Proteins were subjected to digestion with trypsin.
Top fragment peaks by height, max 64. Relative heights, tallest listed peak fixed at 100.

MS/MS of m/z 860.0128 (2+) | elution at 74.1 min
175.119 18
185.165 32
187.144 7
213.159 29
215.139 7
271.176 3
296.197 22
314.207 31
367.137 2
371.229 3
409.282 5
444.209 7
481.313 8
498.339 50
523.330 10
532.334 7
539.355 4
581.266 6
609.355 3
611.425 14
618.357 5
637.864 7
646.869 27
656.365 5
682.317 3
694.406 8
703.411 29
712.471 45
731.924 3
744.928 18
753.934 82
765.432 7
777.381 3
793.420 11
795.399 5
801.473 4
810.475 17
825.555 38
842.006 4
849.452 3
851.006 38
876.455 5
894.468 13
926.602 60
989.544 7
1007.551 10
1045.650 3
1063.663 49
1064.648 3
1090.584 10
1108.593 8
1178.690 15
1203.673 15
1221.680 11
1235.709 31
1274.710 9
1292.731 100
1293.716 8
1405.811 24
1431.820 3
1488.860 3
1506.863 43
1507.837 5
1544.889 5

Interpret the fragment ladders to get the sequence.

Taking the precursor at m/z 860.0128 with its charge of 2+, we get a neutral mass of 1718.011 Da.

In the y series, reading runs from the C-terminus and begins at water plus a proton (19.018):
y1 175.119: +156.101 = R
y? 498.339: +323.220 = residues left unassigned
y? 611.425: +113.086 = L/I
y? 712.471: +101.046 = T
y? 825.555: +113.084 = L/I
y? 926.602: +101.047 = T
y? 1063.663: +137.061 = H
y? 1178.690: +115.027 = D
y? 1235.709: +57.019 = G
y? 1292.731: +57.022 = G
y? 1405.811: +113.080 = L/I
y? 1506.863: +101.052 = T
Step from the last y ion to MH+: 212.16 = tentatively L/I + V, order unknown

b ladder from the N-terminus, baseline proton = 1.007:
b2 213.159: +212.152 = tentatively L/I + V, order unknown
b3 314.207: +101.048 = T
b? 656.365: +342.158 = residues left unassigned
b? 793.420: +137.055 = H
b? 894.468: +101.048 = T
b? 1007.551: +113.083 = L/I
b? 1108.593: +101.042 = T
b? 1221.680: +113.087 = L/I
b? 1431.820: +210.140 = tentatively L/I + P, order unknown
b? 1544.889: +113.069 = L/I
MH+ - H2O - last b ion: 156.12 = R

Combined: (212.152 Da)TLGGDHTLTL(210.140 Da)LR. These steps give only the mass of each gap. Leu and Ile weigh the same, so both are written L.

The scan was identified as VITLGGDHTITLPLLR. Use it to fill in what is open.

- VI: calculated 212.152, observed 212.152
- PL: calculated 210.137, observed 210.140
Total: 1718.009 Da calculated, 1718.011 Da from the precursor.

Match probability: 99%
Peak identities: 175.119 (y1); 498.339 (y4); 611.425 (y5); 712.471 (y6); 825.555 (y7); 926.602 (y8); 1063.663 (y9); 532.334 (y9^2); 1178.690 (y10); 1235.709 (y11); 618.357 (y11^2); 1292.731 (y12); 646.869 (y12^2); 1405.811 (y13); 703.411 (y13^2); 1506.863 (y14); 753.934 (y14^2); 810.475 (y15^2); 213.159 (b2); 314.207 (b3); 656.365 (b7); 793.420 (b8); 894.468 (b9); 1007.551 (b10); 1108.593 (b11); 1221.680 (b12); 1431.820 (b14); 1544.889 (b15); 271.176 (y2-NH3); 481.313 (y4-NH3); 1045.650 (y9-H2O); 609.355 (y11-H2O^2); 1274.710 (y12-H2O); 637.864 (y12-H2O^2); 694.406 (y13-H2O^2); 1488.860 (y14-H2O); 744.928 (y14-H2O^2); 801.473 (y15-H2O^2); 296.197 (b3-H2O); 409.282 (b4-H2O); 876.455 (b9-H2O); 989.544 (b10-H2O); 1090.584 (b11-H2O); 1203.673 (b12-H2O); 185.165 (a2); 851.006 (precursor-H2O^2); 187.144 (int IT-CO); 215.139 (int IT); 367.137 (int GGDH)